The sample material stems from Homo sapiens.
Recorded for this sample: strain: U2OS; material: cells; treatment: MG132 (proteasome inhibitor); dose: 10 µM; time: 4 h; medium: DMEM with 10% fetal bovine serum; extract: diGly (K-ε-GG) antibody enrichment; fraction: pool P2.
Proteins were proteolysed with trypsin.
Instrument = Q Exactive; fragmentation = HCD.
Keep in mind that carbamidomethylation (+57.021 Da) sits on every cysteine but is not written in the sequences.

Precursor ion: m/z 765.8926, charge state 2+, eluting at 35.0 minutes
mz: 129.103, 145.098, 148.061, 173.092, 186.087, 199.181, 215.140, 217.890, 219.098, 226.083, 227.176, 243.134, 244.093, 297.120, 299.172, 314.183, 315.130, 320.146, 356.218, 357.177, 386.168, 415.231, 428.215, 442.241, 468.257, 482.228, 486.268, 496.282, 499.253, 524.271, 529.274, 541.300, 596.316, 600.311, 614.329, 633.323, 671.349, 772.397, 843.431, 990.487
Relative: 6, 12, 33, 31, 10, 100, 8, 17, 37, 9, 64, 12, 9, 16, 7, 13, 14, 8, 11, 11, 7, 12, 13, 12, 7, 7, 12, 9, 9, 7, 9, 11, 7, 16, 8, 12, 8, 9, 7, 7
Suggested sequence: ILENAASAQK[GG]ATAE
Probability correct: 0.99
Calculated mass: 1529.7685 Da | Precursor mass error: +1.4 ppm | Intensity explained: 81% | Backbone bonds with an ion: 7 of 13 | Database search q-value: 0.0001 | Neutral mass: 1529.771 Da | Order not fixed by the main ion series: N4-A5, A6-Q9, K10-A11
Explained peaks:
  148.06 y1
  219.10 y2
  320.15 y3
  633.32 y5
  990.49 y9
  227.18 b2
  356.22 b3
  541.30 b5
  524.27 b5-NH3
  199.18 a2
  145.10 internal-AT-CO
  173.09 internal-AT
  186.09 internal-NA
  215.14 internal-LE-CO
  226.08 internal-EN-H2O
  243.13 internal-LE
  244.09 internal-EN
  297.12 internal-ENA-H2O
  314.18 internal-K[GG]A
  315.13 internal-ENA
  357.18 internal-LEN
  386.17 internal-ENAA
  415.23 internal-K[GG]AT
  428.22 internal-LENA
  442.24 internal-AQK[GG]
  486.27 internal-K[GG]ATA
  529.27 internal-SAQK[GG]